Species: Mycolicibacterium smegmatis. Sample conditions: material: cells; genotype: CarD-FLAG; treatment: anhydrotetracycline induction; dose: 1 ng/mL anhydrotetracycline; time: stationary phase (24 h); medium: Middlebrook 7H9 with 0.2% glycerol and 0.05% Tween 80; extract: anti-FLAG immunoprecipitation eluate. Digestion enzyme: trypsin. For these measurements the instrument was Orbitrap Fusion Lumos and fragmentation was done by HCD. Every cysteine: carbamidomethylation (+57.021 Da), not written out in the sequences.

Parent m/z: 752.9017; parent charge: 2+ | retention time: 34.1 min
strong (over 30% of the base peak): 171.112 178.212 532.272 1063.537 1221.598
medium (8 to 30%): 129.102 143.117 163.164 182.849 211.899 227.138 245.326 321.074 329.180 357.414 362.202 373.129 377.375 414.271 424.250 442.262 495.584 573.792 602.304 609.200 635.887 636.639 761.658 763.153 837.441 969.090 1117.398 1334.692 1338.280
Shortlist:
1. AVIGTPEAQYITNK, 90%
Molecular formula: C67H109N17O22 | Theoretical neutral mass: 1503.7933 Da | Error: -3.0 ppm | Intensity explained: 65% | Bonds covered: 5 of 13 | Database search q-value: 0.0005 | Protein match: FtsK domain-containing protein (MSMEI_0062, I7G2E5) | Measured neutral mass: 1503.789 Da | Stretches of unproven order: A1-V2, G4-T5, P6-E7, A8-I11, T12-K14
Fragment ions: y9 at 1063.54, y9²⁺ at 532.27, b2 at 171.11, y11 at 1221.60, a2 at 143.12, y10-H2O²⁺ at 573.79, y7 at 837.44, y3 at 362.20, y11-H2O²⁺ at 602.30, b5 at 442.26, y1-H2O at 129.10, a5 at 414.27, y12 at 1334.69, internal-ITN at 329.18, b5-H2O at 424.25